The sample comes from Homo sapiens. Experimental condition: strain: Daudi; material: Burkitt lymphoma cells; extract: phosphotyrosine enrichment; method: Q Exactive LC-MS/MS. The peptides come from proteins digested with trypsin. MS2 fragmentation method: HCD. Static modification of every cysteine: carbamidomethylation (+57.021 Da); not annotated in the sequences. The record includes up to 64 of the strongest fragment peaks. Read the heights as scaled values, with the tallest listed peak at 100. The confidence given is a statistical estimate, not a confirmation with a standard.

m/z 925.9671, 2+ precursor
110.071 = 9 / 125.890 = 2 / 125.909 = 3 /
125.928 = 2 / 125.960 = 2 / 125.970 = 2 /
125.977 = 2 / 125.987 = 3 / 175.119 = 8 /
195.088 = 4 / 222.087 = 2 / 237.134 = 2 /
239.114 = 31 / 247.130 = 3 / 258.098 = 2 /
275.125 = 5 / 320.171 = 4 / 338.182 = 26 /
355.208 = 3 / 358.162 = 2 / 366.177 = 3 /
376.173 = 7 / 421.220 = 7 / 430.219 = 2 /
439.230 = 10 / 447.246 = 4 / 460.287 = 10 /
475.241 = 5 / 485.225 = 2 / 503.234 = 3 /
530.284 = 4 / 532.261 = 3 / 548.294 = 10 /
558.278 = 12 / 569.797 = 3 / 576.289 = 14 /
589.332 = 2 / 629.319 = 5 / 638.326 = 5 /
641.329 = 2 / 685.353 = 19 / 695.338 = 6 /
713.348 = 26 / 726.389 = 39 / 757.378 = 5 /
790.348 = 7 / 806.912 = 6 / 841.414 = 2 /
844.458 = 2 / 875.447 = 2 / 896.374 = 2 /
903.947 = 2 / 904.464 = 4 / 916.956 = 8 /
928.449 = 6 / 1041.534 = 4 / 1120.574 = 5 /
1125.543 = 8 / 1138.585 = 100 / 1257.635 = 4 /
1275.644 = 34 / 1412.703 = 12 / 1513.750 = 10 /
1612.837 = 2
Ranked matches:
#1 THVTHHPLSDHEATLR - toss-up
#2 THVTHHPISDHEATLR - toss-up
Explained peaks (best match):
- y10, 1138.585
- y6, 726.389
- y11, 1275.644
- b2, 239.114
- b6, 713.348
- b3, 338.182
- a6, 685.353
- b5, 576.289
- y12, 1412.703
- b5-H2O, 558.278
- a5, 548.294
- b4, 439.230
- y13, 1513.750
- y4, 460.287
- imm. H, 110.071
- y1, 175.119
- p-H2O++, 916.956
- b10, 1125.543
- int(THH), 376.173
- b4-H2O, 421.220
- y14++, 806.912
- y8, 928.449
- b6-H2O, 695.338
- y10-H2O, 1120.574
- y11++, 638.326
- y13++, 757.378
- int(HH), 275.125
- y11-H2O++, 629.319
- int(HVTH), 475.241
- b3-H2O, 320.171
- y11-H2O, 1257.635
- y9, 1041.534
- int(HH-CO), 247.130
- y10++, 569.797
- int(THH-H2O), 358.162
- y15++, 875.447
- int(HV), 237.134
- y7, 841.414
- y5, 589.332